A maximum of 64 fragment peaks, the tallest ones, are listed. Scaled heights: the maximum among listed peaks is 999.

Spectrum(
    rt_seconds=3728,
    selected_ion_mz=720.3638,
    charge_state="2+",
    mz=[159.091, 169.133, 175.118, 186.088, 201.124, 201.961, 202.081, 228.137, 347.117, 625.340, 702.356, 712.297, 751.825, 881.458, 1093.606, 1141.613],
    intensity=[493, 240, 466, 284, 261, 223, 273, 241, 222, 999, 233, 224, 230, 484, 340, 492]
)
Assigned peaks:
175.118	y1
625.340	y5
881.458	y7
1093.606	y9
347.117	b2
159.091	immonium W
Candidate peptides:
1) WC[Carbamidomethyl]LVQQPPQQR (85%)
PTMs: carbamidomethylation on C2
Calculated mass: 1438.7140 Da
Precursor error: -0.6 ppm
Bond coverage: 4 of 10
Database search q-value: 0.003
From protein: Probable cytosol aminopeptidase (pepA, Q1LJJ6)
Position in protein: 118-128
Organism: Cupriavidus metallidurans
Specificity: one end was not made by the enzyme
Order not fixed by the main ion series: W1-C2, L3-V4, P7-Q10

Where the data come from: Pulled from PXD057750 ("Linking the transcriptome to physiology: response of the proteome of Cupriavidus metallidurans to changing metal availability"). Species sampled: Cupriavidus metallidurans CH34. Cupriavidus metallidurans CH34 and its plasmid-free derivative AE104 were challenged with a toxic metal mix or starved of metals with EDTA and compared with untreated controls. Label-free bottom-up proteomics measured the proteome changes after 3 hours (1.5 cell duplications), in soluble and membrane fractions. The digest was prepared with trypsin. Fragment spectra were generated by HCD and measured on Orbitrap Exploris 480.